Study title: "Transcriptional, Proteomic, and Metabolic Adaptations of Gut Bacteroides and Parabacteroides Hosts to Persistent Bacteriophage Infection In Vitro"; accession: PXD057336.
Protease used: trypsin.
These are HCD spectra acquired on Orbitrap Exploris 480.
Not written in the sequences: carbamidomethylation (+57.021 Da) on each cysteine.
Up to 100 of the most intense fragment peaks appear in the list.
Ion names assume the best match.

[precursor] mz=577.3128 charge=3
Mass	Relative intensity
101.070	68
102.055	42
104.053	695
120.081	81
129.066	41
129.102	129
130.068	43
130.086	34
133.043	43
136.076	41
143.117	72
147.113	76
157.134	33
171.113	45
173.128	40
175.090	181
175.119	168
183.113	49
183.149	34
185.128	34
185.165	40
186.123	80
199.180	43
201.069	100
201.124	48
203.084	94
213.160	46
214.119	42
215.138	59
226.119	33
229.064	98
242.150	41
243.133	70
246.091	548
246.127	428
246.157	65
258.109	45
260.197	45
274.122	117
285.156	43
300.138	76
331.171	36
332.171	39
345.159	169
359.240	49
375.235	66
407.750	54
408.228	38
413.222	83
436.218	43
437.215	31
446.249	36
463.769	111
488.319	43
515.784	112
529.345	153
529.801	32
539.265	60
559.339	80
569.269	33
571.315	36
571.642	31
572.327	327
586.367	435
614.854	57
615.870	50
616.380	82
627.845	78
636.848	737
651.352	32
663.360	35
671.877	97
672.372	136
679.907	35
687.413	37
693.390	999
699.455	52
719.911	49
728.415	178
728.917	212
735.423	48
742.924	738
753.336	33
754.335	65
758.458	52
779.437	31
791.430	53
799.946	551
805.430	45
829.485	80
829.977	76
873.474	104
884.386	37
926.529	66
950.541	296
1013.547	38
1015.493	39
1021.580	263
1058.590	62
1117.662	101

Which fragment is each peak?
imm Q 101.07; imm E 102.06; imm M 104.05; internal LS-CO 173.13; y1 175.12; internal LS-H2O 183.11; internal VL-CO 185.17; internal NV-CO 186.12; internal LS 201.12; internal VL 213.16; internal NV 214.12; internal LE-CO 215.14; b2-NH3 229.06; internal LE 243.13; b2 246.09; internal EQ 258.11; b3 345.16; y6 2+ 407.75; y8 2+ 515.78; b5-H2O 569.27; p-H2O 3+ 571.32; p-NH3 3+ 571.64; y9 2+ 572.33; y10-H2O 2+ 627.85; y10 2+ 636.85; y11 2+ 693.39; y12 2+ 742.92; y13-NH3 2+ 791.43; y13 2+ 799.95

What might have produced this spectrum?
  MNVLELSEQEIIRR, 99%

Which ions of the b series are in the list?
b2 and b3.

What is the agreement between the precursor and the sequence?
Computed m/z 577.3137, giving -1.5 ppm error.